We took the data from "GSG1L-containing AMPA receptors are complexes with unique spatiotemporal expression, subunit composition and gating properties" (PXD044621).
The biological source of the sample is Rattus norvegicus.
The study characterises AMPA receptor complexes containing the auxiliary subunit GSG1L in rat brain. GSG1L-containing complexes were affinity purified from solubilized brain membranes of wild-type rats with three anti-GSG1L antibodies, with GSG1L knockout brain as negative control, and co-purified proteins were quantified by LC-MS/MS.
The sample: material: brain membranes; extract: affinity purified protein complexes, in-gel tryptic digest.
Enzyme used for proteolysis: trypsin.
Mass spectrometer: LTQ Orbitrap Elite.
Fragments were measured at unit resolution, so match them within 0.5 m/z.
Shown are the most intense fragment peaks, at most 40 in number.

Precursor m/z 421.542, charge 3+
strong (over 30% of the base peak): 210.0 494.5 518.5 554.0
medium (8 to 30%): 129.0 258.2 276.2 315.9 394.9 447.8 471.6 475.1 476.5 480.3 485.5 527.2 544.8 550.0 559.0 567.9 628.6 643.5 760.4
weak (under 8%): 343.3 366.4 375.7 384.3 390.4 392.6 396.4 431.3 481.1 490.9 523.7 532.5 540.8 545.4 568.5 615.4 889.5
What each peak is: y2 +EK 276.2 | y6^2 431.3 | y7^2 +S 475.1 | y8^2 +S 518.5 | y9^2 +A 554.0 | b8^2 494.5 | b9^2 +E 559.0 | y2-H2O 258.2 | y9-H2O^2 544.8 | b2-H2O 210.0 | b4-H2O 384.3 | b8-H2O^2 485.5 | b9-H2O^2 550.0 | a1 or y1-H2O 129.0
First choice: (fo)-KASSWNREEK (leaning, 65%) / KAS(fo)SWNREEK (doubtful, 10%) / K(fo)ASSWNREEK (doubtful, 5%)
Positional isomers that this scan does not fully resolve.